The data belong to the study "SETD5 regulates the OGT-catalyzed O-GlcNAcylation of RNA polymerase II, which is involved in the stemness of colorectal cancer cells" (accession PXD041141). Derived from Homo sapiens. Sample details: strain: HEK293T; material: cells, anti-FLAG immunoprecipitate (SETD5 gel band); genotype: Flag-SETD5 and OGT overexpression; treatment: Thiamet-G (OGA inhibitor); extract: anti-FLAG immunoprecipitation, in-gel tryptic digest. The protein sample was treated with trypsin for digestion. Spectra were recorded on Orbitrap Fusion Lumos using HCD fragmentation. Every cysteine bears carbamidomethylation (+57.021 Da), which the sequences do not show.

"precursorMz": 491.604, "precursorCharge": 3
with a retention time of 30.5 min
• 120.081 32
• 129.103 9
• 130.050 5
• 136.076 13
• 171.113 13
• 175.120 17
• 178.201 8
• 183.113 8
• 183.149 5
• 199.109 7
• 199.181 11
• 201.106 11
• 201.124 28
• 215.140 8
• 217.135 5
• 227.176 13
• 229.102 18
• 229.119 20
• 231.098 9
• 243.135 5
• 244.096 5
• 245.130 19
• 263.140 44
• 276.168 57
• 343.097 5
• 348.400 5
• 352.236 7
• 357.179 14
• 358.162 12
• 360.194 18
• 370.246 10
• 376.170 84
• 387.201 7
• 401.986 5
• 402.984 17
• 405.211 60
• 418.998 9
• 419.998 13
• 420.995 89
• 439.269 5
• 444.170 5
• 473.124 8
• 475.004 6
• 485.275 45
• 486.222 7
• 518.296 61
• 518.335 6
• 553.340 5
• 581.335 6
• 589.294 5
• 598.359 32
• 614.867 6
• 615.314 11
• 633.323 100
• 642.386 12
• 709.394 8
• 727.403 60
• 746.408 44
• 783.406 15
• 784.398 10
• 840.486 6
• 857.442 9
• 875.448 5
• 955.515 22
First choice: KLQDLELDLETR - 0.99
Modifications: none
Monoisotopic mass: 1471.7882 Da
Protein match: Centrosomal protein of 164 kDa (CEP164, Q9UPV0)
Species: Homo sapiens
Stretches of unproven order: K1-Q3
Assigned peaks: y1+ at 175.120, int. DL-CO at 201.124, int. LE-CO at 215.140, int. DL at 229.119, int. ET at 231.098, int. LE at 243.135, int. QD at 244.096, y2+ at 276.168, b3-H2O+ at 352.236, int. LQD at 357.179, int. DLE at 358.162, b3+ at 370.246, y3-H2O+ at 387.201, y3+ at 405.211, b4+ at 485.275, int. QDLE at 486.222, y4+ at 518.296, b5-NH3+ at 581.335, b5+ at 598.359, y5-H2O+ at 615.314, y5+ at 633.323, b6-H2O+ at 709.394, b6+ at 727.403, y6+ at 746.408, b7+ at 840.486, y7-H2O+ at 857.442, y7+ at 875.448, b8+ at 955.515